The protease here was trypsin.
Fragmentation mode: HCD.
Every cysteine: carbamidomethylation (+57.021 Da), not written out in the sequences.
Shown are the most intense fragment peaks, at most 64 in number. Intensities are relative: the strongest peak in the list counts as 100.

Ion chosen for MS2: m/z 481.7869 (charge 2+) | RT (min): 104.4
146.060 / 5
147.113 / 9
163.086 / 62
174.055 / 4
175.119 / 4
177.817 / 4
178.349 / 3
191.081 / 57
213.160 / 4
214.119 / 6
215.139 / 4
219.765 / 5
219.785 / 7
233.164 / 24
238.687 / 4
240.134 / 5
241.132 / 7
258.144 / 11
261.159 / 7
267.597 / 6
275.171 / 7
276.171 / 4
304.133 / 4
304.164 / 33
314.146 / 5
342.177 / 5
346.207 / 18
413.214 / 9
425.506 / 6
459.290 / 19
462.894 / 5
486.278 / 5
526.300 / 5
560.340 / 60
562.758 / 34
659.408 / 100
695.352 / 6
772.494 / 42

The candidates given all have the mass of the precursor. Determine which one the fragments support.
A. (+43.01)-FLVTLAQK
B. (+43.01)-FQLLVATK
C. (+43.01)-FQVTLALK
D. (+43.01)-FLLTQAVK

(+43.01)-FLVTLAQK, candidate A.

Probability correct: 99%
Ion assignments: 147.113 y1 | 163.086 a1 | 191.081 b1 | 213.160 internal LV | 215.139 internal TL | 258.144 y2-NH3 | 275.171 y2 | 276.171 a2 | 304.164 b2 | 346.207 y3 | 459.290 y4 | 486.278 b4-H2O | 560.340 y5 | 659.408 y6 | 772.494 y7